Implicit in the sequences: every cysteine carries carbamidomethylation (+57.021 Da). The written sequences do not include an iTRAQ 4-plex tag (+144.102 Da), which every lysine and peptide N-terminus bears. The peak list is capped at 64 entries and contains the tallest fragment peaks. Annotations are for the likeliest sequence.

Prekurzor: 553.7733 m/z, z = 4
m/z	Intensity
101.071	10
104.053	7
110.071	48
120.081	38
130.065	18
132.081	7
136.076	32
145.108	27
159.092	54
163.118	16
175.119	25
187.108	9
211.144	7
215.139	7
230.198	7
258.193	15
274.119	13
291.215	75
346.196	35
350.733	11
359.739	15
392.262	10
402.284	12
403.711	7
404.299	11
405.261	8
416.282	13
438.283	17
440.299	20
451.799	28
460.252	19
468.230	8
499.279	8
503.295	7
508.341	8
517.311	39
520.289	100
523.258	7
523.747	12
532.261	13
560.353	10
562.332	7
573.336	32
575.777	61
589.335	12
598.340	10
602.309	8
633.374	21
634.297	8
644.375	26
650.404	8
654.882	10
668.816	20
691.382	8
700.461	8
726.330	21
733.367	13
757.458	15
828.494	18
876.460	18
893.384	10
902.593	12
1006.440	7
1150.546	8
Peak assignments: 291.22 (y1), 691.38 (y4), 346.20 (y4++), 403.71 (y5++), 468.23 (y6++), 532.26 (y7++), 1150.55 (y8), 575.78 (y8++), 668.82 (y9++), 726.33 (y10++), 258.19 (b1), 405.26 (b2), 520.29 (b3), 633.37 (b4), 876.46 (b6), 523.26 (y7-H2O++), 523.75 (y7-NH3++), 230.20 (a1), 274.12 (internal WS), 101.07 (immonium Q), 120.08 (immonium F), 159.09 (immonium W), 145.11 (cleaved tag)
ID: IFDLQDWSQEDERDK
Probability: 99%
Chemical formula: C91[13C]6H146N24[15N]2O33 | Precursor error: -2.1 ppm | Share of listed intensity explained: 49% | Backbone bonds with an ion: 12 of 14 | Protein match: Succinate--CoA ligase [ADP-forming] subunit beta, mitochondrial (Sucla2, Q9Z2I9) | Residues: 288-302 | Organism: Mus musculus | Observed mass: 2211.064 Da | Order not shown by the fragments: E12-D14

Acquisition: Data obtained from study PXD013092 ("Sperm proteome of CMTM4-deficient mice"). The sample was obtained from Mus musculus. Experimental condition: material: sperm; itraq mix: Cmtm4 knockout and wild type. The proteins were cleaved with trypsin. Tandem mass spectra were obtained on Q Exactive.